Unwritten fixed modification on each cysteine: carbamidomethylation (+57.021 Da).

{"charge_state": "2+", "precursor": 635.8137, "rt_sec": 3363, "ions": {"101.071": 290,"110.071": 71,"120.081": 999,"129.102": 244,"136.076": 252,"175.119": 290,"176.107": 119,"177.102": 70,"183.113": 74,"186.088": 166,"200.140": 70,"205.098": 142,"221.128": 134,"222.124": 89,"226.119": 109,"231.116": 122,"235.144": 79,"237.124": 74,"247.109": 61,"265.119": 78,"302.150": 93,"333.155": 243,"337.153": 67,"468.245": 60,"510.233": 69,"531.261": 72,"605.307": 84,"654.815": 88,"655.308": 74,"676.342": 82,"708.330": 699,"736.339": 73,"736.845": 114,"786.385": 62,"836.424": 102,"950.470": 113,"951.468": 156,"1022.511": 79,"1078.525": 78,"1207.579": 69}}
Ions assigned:
468.245 y4
605.307 y5
676.342 y6
951.468 y8
1022.511 y9
129.102 y1-H2O
786.385 y7-H2O
302.150 b3-H2O
221.128 a2
101.071 immonium Q
110.071 immonium H
120.081 immonium F
136.076 immonium Y
Putative peptide: FTAFQAHYTGK
Confidence: 95%
Modified residues: none
Calculated mass: 1269.6142 Da
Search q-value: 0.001
Protein: NodB homology domain-containing protein (DPMN_078222, A0A9D3YNE7)
Location: 250-260

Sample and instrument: The specimen is from Dreissena rostriformis bugensis. Protease: trypsin. Instrument: Q Exactive HF-X.